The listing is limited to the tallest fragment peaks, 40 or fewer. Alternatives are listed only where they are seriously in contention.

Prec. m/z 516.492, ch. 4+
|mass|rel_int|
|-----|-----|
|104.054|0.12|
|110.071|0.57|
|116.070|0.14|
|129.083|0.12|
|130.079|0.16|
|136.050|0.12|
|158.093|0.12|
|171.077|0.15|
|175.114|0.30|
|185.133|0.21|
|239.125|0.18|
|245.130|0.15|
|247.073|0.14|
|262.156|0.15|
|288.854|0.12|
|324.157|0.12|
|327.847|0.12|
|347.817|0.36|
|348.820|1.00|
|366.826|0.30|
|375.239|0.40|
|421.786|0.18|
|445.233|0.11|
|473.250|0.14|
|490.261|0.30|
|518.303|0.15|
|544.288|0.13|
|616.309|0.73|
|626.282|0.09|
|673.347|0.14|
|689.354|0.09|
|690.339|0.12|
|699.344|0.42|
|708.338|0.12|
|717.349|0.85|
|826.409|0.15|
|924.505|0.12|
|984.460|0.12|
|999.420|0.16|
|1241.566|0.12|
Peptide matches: {"VRSSADTHETSSPSMDISR": 0.90}
Modified residues: none
Calculated monoisotopic mass: 2061.9385 Da
Backbone bonds with an ion: 6 of 18
Protein match: Threonine synthase (thrC, P23669)
Residues: 304-322
Organism: Corynebacterium glutamicum
Residues whose order the peaks leave open: V1-D6, H8-P13, S14-M15, S18-R19
Fragment annotation: 262.156: y2, 375.239: y3, 490.261: y4, 708.338: y6, 616.309: b6, 717.349: b7, 158.093: y1-NH3, 245.130: y2-NH3, 690.339: y6-H2O, 699.344: b7-H2O, 1241.566: b12-NH3, 104.054: immonium M, 110.071: immonium H

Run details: Taxon: Corynebacterium glutamicum ATCC 13032. Conditions of this sample: strain: ATCC 13032; genotype: wild type; material: cells; medium: glucose minimal medium; time: late exponential phase; treatment: regular iron; dose: 36 µM iron. Digestion: trypsin. Instrument = TripleTOF 6600.